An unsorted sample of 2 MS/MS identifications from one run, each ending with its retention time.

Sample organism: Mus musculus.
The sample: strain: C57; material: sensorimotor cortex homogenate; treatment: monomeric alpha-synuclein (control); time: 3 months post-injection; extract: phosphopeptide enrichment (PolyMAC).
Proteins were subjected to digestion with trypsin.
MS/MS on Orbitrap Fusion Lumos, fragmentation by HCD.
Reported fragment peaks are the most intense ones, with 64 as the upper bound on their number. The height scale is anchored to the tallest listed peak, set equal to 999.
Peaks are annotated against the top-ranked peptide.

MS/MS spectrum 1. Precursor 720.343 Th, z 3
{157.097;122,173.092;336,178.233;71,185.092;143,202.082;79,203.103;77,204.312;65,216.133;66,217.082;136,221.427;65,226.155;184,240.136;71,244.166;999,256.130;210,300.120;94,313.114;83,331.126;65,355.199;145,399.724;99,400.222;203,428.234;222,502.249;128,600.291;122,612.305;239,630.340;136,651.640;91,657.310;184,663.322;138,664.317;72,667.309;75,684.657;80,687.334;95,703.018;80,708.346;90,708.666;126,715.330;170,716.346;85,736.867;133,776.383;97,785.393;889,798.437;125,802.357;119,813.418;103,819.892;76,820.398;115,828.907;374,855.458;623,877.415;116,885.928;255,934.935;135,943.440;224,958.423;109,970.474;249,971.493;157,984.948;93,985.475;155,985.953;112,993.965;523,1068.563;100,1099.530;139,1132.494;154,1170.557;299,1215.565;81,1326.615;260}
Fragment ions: y2 +PK = 244.166, y4 +EE = 502.249, y5 +K = 630.340, y7 +PA = 798.437, y7^2 = 399.724, y8 +G = 855.458, y8^2 = 428.234, y9 +D = 970.474, y10 +E = 1099.530, y11 +A = 1170.557, y14^2 +SSK = 736.867, y15^2 +P = 785.393, y16^2 +S = 828.907, y17^2 +N = 885.928, y18^2 +D = 943.440, y19^2 +T = 993.965, b2 +AT = 173.092, b19^2 = 958.423, y2-18 = 226.155, y3-18 = 355.199, y15-18^2 = 776.383, y16-18^2 = 819.892, y16-17^2 = 820.398, y17-17^2 = 877.415, y18-17^2 = 934.935, y19-18^2 = 984.948, b3-18 = 256.130, int. SP-28 = 157.097, int. SP = 185.092, int. NS = 202.082, int. TT = 203.103, int. SK = 216.133, int. TD = 217.082, int. TDN-18 = 313.114, int. TDN = 331.126, int. PSSK = 400.222
Best match: ATTDNSPSSKAEDGPAKEEPK
Confidence: 99%
tR = 11.6 min

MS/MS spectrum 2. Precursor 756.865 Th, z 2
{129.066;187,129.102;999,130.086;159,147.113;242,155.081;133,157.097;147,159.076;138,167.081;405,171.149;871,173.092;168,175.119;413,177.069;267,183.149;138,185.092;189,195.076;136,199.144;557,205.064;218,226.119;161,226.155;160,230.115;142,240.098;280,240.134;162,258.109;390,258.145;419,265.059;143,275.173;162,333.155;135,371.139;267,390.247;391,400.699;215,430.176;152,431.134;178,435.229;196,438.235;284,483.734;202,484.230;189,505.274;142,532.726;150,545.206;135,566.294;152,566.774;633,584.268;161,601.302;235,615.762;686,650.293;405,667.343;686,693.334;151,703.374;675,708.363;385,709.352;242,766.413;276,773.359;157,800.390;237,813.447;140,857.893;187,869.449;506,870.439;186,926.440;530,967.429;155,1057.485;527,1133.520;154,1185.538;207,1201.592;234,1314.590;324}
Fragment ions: y1 +K = 147.113, y2 +Q = 275.173, y3 +Y = 438.235, y4 +Q = 566.294, y5 +T = 667.343, y6 +V = 766.413, y7 +C[+57.0215] = 926.440, y8 +M = 1057.485, y9 +Q = 1185.538, y10 +E = 1314.590, b2 +VV = 199.144, y1-18 = 129.102, y1-17 = 130.086, y2-17 = 258.145, y9-18^2 = 584.268, a2 = 171.149
Best match: VVEQMC[+57.0215]VTQYQK
Confidence: 99%
tR = 33.3 min